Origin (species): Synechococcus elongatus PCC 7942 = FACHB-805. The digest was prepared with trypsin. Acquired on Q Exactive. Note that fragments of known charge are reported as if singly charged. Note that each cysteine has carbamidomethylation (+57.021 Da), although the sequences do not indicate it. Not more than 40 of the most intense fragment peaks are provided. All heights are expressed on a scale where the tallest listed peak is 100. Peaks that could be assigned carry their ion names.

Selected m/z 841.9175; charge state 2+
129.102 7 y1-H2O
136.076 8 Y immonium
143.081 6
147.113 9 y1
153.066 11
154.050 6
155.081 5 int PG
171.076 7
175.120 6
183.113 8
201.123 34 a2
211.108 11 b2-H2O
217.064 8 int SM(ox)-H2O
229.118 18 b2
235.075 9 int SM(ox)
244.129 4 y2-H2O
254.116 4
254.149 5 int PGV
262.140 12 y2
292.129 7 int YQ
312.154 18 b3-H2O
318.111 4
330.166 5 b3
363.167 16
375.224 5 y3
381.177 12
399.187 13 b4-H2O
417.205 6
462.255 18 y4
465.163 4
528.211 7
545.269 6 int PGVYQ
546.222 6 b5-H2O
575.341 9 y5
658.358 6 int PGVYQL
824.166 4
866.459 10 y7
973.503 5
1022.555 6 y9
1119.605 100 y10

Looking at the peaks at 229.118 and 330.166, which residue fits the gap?
That is a gap of 101.048, so it matches threonine (T) (residue mass 101.048).

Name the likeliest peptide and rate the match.
* EVTSM(ox)PGVYQLSIDK, 99%

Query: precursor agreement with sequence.
Error in ppm: -1.7 (calculated m/z 841.9189).

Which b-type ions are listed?
b2 and b3.

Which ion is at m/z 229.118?
The ion observed at m/z 229.118 is b2. It represents the first 2 residues (EV), charge 1+.